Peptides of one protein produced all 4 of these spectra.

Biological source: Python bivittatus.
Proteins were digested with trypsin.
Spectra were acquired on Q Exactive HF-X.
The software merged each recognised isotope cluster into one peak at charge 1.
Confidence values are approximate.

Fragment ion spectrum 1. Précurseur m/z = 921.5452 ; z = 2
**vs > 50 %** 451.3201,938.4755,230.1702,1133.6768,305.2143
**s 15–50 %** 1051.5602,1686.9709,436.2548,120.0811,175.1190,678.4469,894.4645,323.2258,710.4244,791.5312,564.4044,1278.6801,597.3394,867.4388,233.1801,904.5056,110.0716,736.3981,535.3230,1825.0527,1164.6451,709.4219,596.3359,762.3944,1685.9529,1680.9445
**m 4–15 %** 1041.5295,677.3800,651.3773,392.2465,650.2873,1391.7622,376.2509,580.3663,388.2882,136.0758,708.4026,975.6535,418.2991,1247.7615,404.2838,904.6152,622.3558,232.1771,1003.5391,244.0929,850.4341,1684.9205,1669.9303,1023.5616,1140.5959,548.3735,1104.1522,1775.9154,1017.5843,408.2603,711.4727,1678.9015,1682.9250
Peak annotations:
  451.3201 y1 +K[TMTpro]
  564.4044 y2 +I
  678.4469 y3 +N
  791.5312 y4 +I
  904.6152 y5 +I
  975.6535 y6 +A
  436.2548 b1 +[TMTpro]-M
  535.3230 b2 +V
  622.3558 b3 +S
  736.3981 b4 +N
  867.4388 b5 +M
  938.4755 b6 +A
  1051.5602 b7 +I
  1164.6451 b8 +I
  1278.6801 b9 +N
  1391.7622 b10 +I
  408.2603 a1
  708.4026 a4
  1023.5616 a7
  305.2143 cleaved tag
Suggested sequence: [TMTpro]-MVSNMAIINIK[TMTpro]
Est. probability: 99%

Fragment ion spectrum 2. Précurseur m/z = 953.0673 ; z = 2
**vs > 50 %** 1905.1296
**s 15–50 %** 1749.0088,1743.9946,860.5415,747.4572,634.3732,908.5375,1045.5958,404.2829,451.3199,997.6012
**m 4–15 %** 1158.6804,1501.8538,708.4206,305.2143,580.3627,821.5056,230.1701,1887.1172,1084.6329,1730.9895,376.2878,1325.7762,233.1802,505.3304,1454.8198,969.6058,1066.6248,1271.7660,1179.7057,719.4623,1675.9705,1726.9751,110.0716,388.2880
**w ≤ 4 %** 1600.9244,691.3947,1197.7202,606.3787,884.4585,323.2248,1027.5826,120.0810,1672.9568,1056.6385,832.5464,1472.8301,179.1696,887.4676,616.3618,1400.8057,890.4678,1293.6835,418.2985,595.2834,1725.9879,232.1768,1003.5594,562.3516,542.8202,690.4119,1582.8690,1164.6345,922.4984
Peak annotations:
  451.3199 y1 +K[TMTpro]
  580.3627 y2 +E
  708.4206 y3 +Q
  821.5056 y4 +L
  908.5375 y5 +S
  1045.5958 y6 +H
  1158.6804 y7 +L
  1271.7660 y8 +I
  1400.8057 y9 +E
  1501.8538 y10 +T
  404.2829 b1 +[TMTpro]-V
  505.3304 b2 +T
  634.3732 b3 +E
  747.4572 b4 +I
  860.5415 b5 +L
  997.6012 b6 +H
  1084.6329 b7 +S
  542.8202 b7 2+
  1197.7202 b8 +L
  1325.7762 b9 +Q
  1454.8198 b10 +E
  562.3516 y2-H2O
  690.4119 y3-H2O
  691.3947 y3-NH3
  1027.5826 y6-H2O
  616.3618 b3-H2O
  1066.6248 b7-H2O
  1179.7057 b8-H2O
  376.2878 a1
  606.3787 a3
  719.4623 a4
  832.5464 a5
  969.6058 a6
  1056.6385 a7
  1905.1296 prec
  110.0716 imm. H
  305.2143 cleaved tag
Suggested sequence: [TMTpro]-VTEILHSLQEK[TMTpro]
Est. probability: 99%

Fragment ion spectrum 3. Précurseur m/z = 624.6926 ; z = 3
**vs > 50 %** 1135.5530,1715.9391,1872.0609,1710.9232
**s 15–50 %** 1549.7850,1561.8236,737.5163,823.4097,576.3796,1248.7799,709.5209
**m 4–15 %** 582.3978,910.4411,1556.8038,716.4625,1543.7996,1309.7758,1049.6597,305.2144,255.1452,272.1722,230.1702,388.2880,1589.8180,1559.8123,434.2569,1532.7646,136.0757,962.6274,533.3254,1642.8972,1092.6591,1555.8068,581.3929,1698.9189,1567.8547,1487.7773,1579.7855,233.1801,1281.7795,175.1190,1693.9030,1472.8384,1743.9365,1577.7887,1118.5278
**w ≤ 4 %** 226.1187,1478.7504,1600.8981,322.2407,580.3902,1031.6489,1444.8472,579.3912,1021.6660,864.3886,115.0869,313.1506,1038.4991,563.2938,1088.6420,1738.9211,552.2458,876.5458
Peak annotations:
  175.1190 y1 +R
  272.1722 y2 +P
  563.2938 y4 +YQ
  823.4097 y6 +PY
  910.4411 y7 +S
  1038.4991 y8 +Q
  1135.5530 y9 +P
  737.5163 b1 +[TMTpro]-K[TMTpro]
  962.6274 b3 +PQ
  1049.6597 b4 +S
  1309.7758 b6 +PY
  1472.8384 b7 +Y
  1600.8981 b8 +Q
  255.1452 y2-NH3
  1118.5278 y9-NH3
  1031.6489 b4-H2O
  709.5209 a1
  1021.6660 a4
  1281.7795 a6
  1444.8472 a7
  1872.0609 prec
  313.1506 internal PQS
  552.2458 internal PYYQ
  136.0757 imm. Y
  305.2144 cleaved tag
Suggested sequence: [TMTpro]-K[TMTpro]PQSPYYQPR
Est. probability: 99%

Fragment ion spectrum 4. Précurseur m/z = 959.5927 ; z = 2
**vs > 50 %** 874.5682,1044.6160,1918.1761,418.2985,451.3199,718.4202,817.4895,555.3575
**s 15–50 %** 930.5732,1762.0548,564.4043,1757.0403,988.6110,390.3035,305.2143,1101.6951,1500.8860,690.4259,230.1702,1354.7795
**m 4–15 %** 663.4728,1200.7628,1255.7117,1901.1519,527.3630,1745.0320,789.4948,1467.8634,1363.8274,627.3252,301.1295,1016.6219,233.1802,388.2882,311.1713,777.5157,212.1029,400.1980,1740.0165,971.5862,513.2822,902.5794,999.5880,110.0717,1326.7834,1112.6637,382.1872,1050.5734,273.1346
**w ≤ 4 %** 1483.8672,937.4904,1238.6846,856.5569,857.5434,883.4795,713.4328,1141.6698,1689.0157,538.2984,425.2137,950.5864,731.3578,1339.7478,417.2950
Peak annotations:
  451.3199 y1 +K[TMTpro]
  564.4043 y2 +I
  663.4728 y3 +V
  777.5157 y4 +N
  874.5682 y5 +P
  988.6110 y6 +N
  1101.6951 y7 +L
  1200.7628 y8 +V
  1363.8274 y9 +Y
  1500.8860 y10 +H
  418.2985 b1 +[TMTpro]-I
  555.3575 b2 +H
  718.4202 b3 +Y
  817.4895 b4 +V
  930.5732 b5 +L
  1044.6160 b6 +N
  1141.6698 b7 +P
  1255.7117 b8 +N
  1354.7795 b9 +V
  1467.8634 b10 +I
  857.5434 y5-NH3
  971.5862 y6-NH3
  1483.8672 y10-NH3
  1238.6846 b8-NH3
  390.3035 a1
  527.3630 a2
  690.4259 a3
  789.4948 a4
  902.5794 a5
  1016.6219 a6
  1326.7834 a9
  950.5864 prec-H2O 2+
  1918.1761 prec
  212.1029 internal NP
  273.1346 internal HY-CO
  301.1295 internal HY
  311.1713 internal PNV
  400.1980 internal HYV
  425.2137 internal NPNV
  513.2822 internal HYVL
  110.0717 imm. H
  305.2143 cleaved tag
Suggested sequence: [TMTpro]-IHYVLNPNVIK[TMTpro]
Est. probability: 99%

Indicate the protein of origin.
Alpha-2-macroglobulin (LOC103057914, A0A9F5J5F3).

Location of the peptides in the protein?
IHYVLNPNVIK (470-480), VTEILHSLQEK (1150-1160), KPQSPYYQPR (1180-1189), MVSNMAIINIK (1363-1373).

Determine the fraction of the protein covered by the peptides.
43 of the 1463 residues, or 3%.